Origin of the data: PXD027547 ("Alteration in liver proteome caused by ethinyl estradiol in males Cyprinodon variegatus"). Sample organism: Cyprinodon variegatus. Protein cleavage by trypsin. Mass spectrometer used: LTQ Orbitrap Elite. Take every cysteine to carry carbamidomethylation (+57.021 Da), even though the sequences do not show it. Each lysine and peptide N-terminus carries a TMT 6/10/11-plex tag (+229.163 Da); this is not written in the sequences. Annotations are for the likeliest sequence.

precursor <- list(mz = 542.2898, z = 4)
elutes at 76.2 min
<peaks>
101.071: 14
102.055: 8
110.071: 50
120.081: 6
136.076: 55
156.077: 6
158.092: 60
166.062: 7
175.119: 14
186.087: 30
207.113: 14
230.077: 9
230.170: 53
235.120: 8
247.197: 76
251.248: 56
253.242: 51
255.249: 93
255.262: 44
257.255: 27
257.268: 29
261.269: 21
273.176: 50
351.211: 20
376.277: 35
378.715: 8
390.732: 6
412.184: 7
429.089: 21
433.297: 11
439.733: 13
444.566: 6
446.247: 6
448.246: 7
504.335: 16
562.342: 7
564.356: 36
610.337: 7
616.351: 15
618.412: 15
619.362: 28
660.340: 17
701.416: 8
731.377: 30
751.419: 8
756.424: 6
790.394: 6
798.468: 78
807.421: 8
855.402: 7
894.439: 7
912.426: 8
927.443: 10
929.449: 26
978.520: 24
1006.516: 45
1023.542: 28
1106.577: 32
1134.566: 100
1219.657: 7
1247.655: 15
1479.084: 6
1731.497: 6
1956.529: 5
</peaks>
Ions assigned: 376.277 [y(1)], 504.335 [y(2)], 619.362 [y(3)], 756.424 [y(4)], 378.715 [y(4)^2+], 807.421 [b(4)], 439.733 [b(5)^2+], 1006.516 [b(6)], 1134.566 [b(7)], 1247.655 [b(8)], 790.394 [b(4)-NH3], 978.520 [a(6)], 1106.577 [a(7)], 1219.657 [a(8)], 101.071 [imm Q], 102.055 [imm E], 110.071 [imm H], 136.076 [imm Y], 230.170 [whole tag]
Interpretation: YREEAQQLYHDQK, 99%
Modifications: only the fixed ones; Formula: C90[13C]8H150N24[15N]2O29; Monoisotopic mass: 2165.1271 Da; Bonds covered: 9 of 12; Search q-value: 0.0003; Observed mass: 2165.130 Da; Stretches of unproven order: Y1-E4